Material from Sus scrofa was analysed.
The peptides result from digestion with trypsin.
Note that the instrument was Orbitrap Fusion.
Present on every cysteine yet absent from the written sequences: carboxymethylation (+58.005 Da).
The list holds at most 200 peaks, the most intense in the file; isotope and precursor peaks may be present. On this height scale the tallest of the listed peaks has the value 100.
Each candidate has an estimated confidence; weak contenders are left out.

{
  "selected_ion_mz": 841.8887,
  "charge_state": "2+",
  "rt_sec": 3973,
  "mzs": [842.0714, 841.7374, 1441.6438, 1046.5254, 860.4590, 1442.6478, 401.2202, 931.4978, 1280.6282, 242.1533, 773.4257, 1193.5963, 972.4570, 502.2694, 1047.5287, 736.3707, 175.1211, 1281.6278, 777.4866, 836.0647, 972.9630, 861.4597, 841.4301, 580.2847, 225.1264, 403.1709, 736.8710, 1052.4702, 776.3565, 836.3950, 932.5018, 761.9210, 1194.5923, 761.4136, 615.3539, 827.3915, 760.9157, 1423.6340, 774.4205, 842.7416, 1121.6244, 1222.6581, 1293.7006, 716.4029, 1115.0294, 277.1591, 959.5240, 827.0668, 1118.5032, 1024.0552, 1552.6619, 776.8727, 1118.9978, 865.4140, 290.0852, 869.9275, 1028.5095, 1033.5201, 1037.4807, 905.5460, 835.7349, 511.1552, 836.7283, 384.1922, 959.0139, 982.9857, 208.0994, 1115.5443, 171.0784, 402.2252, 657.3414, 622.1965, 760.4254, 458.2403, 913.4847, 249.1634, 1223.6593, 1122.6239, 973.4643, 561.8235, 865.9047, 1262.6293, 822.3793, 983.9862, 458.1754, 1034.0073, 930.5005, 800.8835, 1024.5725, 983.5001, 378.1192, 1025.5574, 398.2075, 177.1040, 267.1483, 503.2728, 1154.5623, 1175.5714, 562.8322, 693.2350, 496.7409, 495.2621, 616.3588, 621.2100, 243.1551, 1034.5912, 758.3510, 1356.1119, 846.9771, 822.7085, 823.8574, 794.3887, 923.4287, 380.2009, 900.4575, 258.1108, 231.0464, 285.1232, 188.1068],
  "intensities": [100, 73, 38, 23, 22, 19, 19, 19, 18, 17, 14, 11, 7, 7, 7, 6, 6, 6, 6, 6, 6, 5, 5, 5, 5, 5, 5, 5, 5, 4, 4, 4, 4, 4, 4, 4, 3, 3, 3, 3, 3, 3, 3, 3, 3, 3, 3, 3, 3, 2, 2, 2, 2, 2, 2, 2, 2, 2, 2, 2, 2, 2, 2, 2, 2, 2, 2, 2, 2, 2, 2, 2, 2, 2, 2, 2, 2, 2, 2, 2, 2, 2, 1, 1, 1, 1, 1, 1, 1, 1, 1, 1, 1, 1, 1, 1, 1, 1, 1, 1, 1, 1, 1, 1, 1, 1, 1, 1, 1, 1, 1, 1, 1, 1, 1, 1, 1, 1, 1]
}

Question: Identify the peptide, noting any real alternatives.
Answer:
1) IQCSFDASGTLTPER - firm

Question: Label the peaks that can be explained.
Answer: 175.1211 y1, 401.2202 y3, 502.2694 y4, 615.3539 y5, 716.4029 y6, 773.4257 y7, 860.4590 y8, 931.4978 y9, 1046.5254 y10, 1193.5963 y11, 1280.6282 y12, 1441.6438 y13, 242.1533 b2, 403.1709 b3, 384.1922 y3-NH3, 913.4847 y9-H2O, 1028.5095 y10-H2O, 1262.6293 y12-H2O, 1423.6340 y13-H2O, 776.3565 y14-H2O++, 225.1264 b2-NH3, 290.0852 int(QC), 511.1552 int(CSFD), 243.1551 b2 13C, 402.2252 y3 13C, 503.2728 y4 13C, 616.3588 y5 13C, 861.4597 y8 13C, 932.5018 y9 13C, 1047.5287 y10 13C, 1194.5923 y11 13C, 1281.6278 y12 13C, 1442.6478 y13 13C

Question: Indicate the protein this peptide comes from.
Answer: Olfactomedin like 3 (OLFML3, H6UWK6), residues 346 to 360.

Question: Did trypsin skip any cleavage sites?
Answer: No missed sites.

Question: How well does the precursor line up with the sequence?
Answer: The m/z should be 841.8882 in theory, so the error is +0.7 ppm.

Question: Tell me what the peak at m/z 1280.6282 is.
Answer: Assignment for m/z 1280.6282: y12, i.e. the last 12 residues (SFDASGTLTPER), charge 1+.